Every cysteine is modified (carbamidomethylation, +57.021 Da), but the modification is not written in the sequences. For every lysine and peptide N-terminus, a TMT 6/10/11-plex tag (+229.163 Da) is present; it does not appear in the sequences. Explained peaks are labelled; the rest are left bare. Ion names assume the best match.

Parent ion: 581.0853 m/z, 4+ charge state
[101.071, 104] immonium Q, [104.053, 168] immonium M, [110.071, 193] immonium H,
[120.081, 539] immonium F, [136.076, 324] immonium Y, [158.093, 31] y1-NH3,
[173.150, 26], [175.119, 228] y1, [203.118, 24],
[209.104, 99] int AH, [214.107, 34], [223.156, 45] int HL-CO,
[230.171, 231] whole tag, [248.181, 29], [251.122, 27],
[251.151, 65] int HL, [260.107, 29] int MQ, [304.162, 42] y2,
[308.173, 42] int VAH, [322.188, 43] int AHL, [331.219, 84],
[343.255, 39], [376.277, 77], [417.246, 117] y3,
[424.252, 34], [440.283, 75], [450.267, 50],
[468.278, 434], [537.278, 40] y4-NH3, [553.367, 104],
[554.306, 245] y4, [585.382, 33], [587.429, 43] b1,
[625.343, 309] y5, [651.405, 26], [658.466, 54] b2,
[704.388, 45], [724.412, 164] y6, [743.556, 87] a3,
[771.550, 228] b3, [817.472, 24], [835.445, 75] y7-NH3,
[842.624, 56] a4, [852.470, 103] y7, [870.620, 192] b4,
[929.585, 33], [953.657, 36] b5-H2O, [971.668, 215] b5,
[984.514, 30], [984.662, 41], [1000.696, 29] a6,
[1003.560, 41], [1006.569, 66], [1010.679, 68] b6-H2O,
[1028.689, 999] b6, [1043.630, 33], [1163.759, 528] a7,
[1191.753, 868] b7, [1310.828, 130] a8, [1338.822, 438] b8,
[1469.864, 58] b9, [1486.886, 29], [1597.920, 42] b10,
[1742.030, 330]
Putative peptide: KALVTGYFMQVAHLER
Confidence in the match: 99%
Matched intensity: 81%
Bond coverage: 15 of 15
From protein: ATP-dependent RNA helicase DHX15 (DHX15, O43143)
Organism: Homo sapiens
Residues whose order the peaks leave open: none

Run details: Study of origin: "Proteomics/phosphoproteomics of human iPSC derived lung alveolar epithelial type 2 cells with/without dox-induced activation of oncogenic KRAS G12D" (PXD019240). Taxon: Homo sapiens. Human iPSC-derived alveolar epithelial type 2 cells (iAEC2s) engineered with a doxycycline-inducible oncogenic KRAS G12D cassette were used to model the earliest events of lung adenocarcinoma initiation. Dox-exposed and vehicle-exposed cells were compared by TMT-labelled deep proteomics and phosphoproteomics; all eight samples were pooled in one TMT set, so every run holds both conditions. Experimental condition: strain: iPSC line with NKX2-1 GFP and SFTPC tdTomato reporters; material: iPSC-derived alveolar epithelial type 2 cells; genotype: doxycycline-inducible KRAS G12D in AAVS1; extract: whole proteome; tmt mix: doxycycline vs vehicle. Digested with trypsin. Instrument used: Q Exactive HF-X. Processing: isotope clusters collapsed and converted to charge 1; other peaks left as measured.